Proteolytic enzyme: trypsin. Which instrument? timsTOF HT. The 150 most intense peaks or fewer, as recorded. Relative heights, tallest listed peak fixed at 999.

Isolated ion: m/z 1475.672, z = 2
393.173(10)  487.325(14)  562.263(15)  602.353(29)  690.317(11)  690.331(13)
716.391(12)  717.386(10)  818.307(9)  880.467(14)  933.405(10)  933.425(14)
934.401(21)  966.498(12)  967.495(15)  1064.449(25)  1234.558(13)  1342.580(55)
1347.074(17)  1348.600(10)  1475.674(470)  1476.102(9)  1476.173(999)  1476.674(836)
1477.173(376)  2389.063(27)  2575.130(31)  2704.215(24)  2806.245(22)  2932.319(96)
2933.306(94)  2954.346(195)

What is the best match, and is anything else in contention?
FVEWGANEMGLNFIC[+57.0215]DTSYNDQVLK
Conf.: very high

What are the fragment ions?
y4 (487.325) | y5 (602.353) | y6 (716.391) | y8 (966.498) | y11 (1342.580) | y21 (2389.063) | y22 (2575.130) | y23 (2704.215) | b4 (562.263) | b6 (690.331) | b8 (933.405) | b9 (1064.449) | b11 (1234.558) | b12 (1348.600) | precursor^2 (1475.674) | precursor^2 M+1 (1476.173) | precursor^2 M+2 (1476.674) | precursor^2 M+3 (1477.173)

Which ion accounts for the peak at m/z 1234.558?
What appears at m/z 1234.558 is b11, namely the first 11 residues (FVEWGANEMGL), charge 1+.

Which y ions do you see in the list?
y4, y5, y6, y8, y11, y21, y22 and y23.

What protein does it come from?
Phage protein (A0A6M4B7D8, Pseudomonas phage), residues 143 to 167.

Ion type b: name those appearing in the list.
b4, b6, b8, b9, b11 and b12.